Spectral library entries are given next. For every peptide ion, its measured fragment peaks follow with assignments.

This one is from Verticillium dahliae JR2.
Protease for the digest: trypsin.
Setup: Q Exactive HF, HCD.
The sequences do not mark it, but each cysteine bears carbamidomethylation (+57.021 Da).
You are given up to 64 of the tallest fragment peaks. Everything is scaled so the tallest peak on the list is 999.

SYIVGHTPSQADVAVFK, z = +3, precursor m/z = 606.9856
129.10 ... 66 (y1-H2O)
130.09 ... 17 (y1-NH3)
136.08 ... 171 (imm. Y)
147.11 ... 69 (y1)
159.09 ... 66
159.11 ... 13
160.08 ... 33
167.09 ... 20 (internal GH-CO)
178.09 ... 89
185.16 ... 33
195.09 ... 103 (internal GH)
223.08 ... 21
223.11 ... 999 (a2)
223.13 ... 14
223.13 ... 15
223.65 ... 14
223.68 ... 13
234.10 ... 16
239.11 ... 66 (internal HT)
249.16 ... 19
251.10 ... 313 (b2)
276.17 ... 18 (y2-H2O)
278.12 ... 15 (internal GHT-H2O)
286.14 ... 37 (internal TPS)
294.15 ... 40 (internal VGH)
294.18 ... 146 (y2)
296.14 ... 102 (internal GHT)
305.14 ... 15
351.18 ... 14
357.18 ... 13 (internal ADVA)
364.18 ... 46 (b3)
379.25 ... 54
393.25 ... 41 (y3)
395.20 ... 72 (internal VGHT)
407.24 ... 19 (internal IVGH)
442.28 ... 16
447.21 ... 13
464.29 ... 70 (y4)
490.27 ... 15
499.21 ... 16 (internal PSQAD)
503.75 ... 15
508.29 ... 56
539.33 ... 13
563.35 ... 55 (y5)
641.33 ... 18 (y12-H2O++)
669.84 ... 47 (y13-H2O++)
670.33 ... 38 (y13-NH3++)
671.32 ... 14
678.38 ... 37 (y6)
679.36 ... 18
719.38 ... 38 (y14-H2O++)
749.42 ... 40 (y7)
750.40 ... 13
768.39 ... 20
775.92 ... 19 (y15-H2O++)
785.42 ... 20
964.49 ... 17 (y9)
1006.50 ... 13
1007.50 ... 13
1045.52 ... 13
1061.57 ... 195 (y10)
1063.55 ... 38
1162.60 ... 74 (y11)
1579.87 ... 12
Estimated confidence: confident

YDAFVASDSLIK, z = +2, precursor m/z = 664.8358
119.05 ... 29
120.08 ... 177 (imm. F)
129.10 ... 38 (y1-H2O)
136.06 ... 24
136.08 ... 938 (imm. Y)
147.11 ... 93 (y1)
169.10 ... 33
175.12 ... 42
187.11 ... 40
191.12 ... 161 (internal AF-CO)
207.11 ... 25
219.11 ... 164 (internal AF)
219.15 ... 43 (internal FV-CO)
223.45 ... 78
229.12 ... 25
233.09 ... 208
247.14 ... 29 (internal FV)
249.16 ... 411
251.10 ... 290 (a2)
260.20 ... 124 (y2)
268.17 ... 29
277.15 ... 198
279.10 ... 999 (b2)
304.13 ... 23
305.18 ... 22
318.18 ... 72 (internal AFV)
333.14 ... 27
334.14 ... 145 (internal DAF)
343.21 ... 22
350.13 ... 684 (b3)
361.13 ... 22 (internal ASDS)
373.28 ... 25 (y3)
378.17 ... 28
392.18 ... 494
403.18 ... 72 (internal SDSL)
419.25 ... 30
433.21 ... 27 (internal DAFV)
446.22 ... 78
449.20 ... 25
451.20 ... 146
452.18 ... 25
456.21 ... 27
460.31 ... 165 (y4)
463.25 ... 34
469.21 ... 145 (a4)
474.22 ... 115
497.20 ... 81 (b4)
551.25 ... 22
555.28 ... 30
570.33 ... 104
573.29 ... 43
575.33 ... 67 (y5)
587.30 ... 30
662.37 ... 207 (y6)
690.35 ... 28
715.40 ... 22 (y7-H2O)
733.41 ... 675 (y7)
832.48 ... 451 (y8)
837.49 ... 785
936.55 ... 23
979.55 ... 203 (y9)
1050.59 ... 208 (y10)
1051.59 ... 253
1165.60 ... 86 (y11)
Estimated confidence: fairly confident

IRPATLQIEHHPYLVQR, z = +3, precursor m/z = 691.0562
157.13 ... 28
158.96 ... 35
159.09 ... 29
175.12 ... 85 (y1)
204.13 ... 12
207.11 ... 33
235.12 ... 27 (internal HP)
247.13 ... 25 (internal HH-CO)
253.17 ... 147 (b2-NH3)
255.15 ... 34
258.10 ... 31
261.12 ... 21 (internal PY)
270.19 ... 85 (b2)
272.18 ... 59
275.13 ... 53 (internal HH)
286.15 ... 12 (y2-NH3)
300.17 ... 20
301.19 ... 71
303.18 ... 20 (y2)
309.16 ... 12
374.21 ... 26 (internal PYL)
388.23 ... 50 (y6++)
390.74 ... 47 (b7++)
402.25 ... 12 (y3)
447.28 ... 22 (b8++)
447.75 ... 84
456.76 ... 124 (y7++)
515.33 ... 39 (y4)
525.29 ... 58 (y8++)
539.33 ... 12 (b5)
566.34 ... 45
580.33 ... 120 (b10++)
601.33 ... 23 (y15+++)
626.86 ... 35
634.87 ... 180
648.86 ... 142 (b11++)
652.42 ... 34 (b6)
678.40 ... 56 (y5)
685.38 ... 26 (parent-NH3+++)
748.36 ... 30
758.43 ... 28 (y6-NH3)
775.45 ... 999 (y6)
779.42 ... 11
780.48 ... 78 (b7)
797.90 ... 19
832.91 ... 20
833.42 ... 53
833.91 ... 42
835.46 ... 39 (b14++)
865.57 ... 34 (a8)
890.47 ... 22
893.56 ... 35 (b8)
894.55 ... 11
901.49 ... 107 (y15++)
905.40 ... 25
907.90 ... 19
912.51 ... 130 (y7)
994.60 ... 59 (a9)
1022.60 ... 272 (b9)
1049.57 ... 67 (y8)
1131.66 ... 65 (a10)
1159.66 ... 289 (b10)
1178.61 ... 23 (y9)
1296.72 ... 27 (b11)
Estimated confidence: confident